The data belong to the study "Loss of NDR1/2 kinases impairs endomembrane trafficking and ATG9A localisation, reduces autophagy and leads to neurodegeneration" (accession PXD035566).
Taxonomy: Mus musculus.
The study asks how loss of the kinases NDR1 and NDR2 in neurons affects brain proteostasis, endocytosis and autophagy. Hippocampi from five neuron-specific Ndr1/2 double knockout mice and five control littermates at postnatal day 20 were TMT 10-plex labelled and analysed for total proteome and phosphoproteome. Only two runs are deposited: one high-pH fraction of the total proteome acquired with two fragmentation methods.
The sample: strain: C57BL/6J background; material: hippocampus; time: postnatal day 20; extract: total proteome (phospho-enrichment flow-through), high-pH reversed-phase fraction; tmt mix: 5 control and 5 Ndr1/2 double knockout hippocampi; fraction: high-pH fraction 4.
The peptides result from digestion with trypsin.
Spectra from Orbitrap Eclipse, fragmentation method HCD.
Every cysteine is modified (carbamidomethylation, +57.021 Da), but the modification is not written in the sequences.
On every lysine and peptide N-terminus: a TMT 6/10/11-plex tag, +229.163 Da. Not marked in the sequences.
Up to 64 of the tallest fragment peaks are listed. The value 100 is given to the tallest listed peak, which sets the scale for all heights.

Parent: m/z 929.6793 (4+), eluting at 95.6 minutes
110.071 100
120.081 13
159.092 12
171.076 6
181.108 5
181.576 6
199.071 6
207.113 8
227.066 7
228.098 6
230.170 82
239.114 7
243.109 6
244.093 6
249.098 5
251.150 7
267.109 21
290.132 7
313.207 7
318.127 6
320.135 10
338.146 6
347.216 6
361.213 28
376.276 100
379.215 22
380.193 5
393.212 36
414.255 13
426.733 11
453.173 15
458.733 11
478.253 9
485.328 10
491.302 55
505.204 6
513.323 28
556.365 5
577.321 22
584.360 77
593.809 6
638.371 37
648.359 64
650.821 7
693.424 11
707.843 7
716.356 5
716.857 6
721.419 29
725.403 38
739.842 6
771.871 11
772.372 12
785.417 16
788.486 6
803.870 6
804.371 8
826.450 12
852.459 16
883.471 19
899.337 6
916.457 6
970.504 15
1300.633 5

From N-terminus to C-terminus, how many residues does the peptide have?
It has 28 residues.

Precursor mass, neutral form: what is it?
With 1.00728 as the proton mass, (m/z − 1.00728) × 4 = 3714.688 Da.

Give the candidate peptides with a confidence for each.
M[Oxidation]TVAHMWFDNQIHEADTTEDQSGTSFDK
ID confidence: 99%

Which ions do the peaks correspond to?
376.276 -> y1, 110.071 -> Imm-H, 230.170 -> cleaved tag, 584.360 -> b4-CH4SO, 648.359 -> b4, 491.302 -> y2, 725.403 -> y4, 638.371 -> y3, 393.212 -> b5++, 721.419 -> b5-CH4SO, 513.323 -> b3-CH4SO, 577.321 -> b3, 267.109 -> int. HE, 883.471 -> y6, 852.459 -> b6-CH4SO, 785.417 -> b5, 970.504 -> y7, 453.173 -> int. HEAD, 414.255 -> b2-CH4SO, 120.081 -> Imm-F, 159.092 -> Imm-W, 826.450 -> y5, 458.733 -> b6++, 320.135 -> int. HEA-H2O, 478.253 -> b2, 804.371 -> b11++ 13C, 290.132 -> int. MW-CO, 239.114 -> int. HE-CO, 251.150 -> int. IH, 244.093 -> int. DQ, 318.127 -> int. MW, 243.109 -> int. NQ, 916.457 -> b6, 338.146 -> int. HEA, 505.204 -> int. FDNQ, 803.870 -> b11++, 739.842 -> b10++, 380.193 -> int. IHE, 249.098 -> int. HE-H2O, 1300.633 -> b9-CH4SO

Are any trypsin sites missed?
No.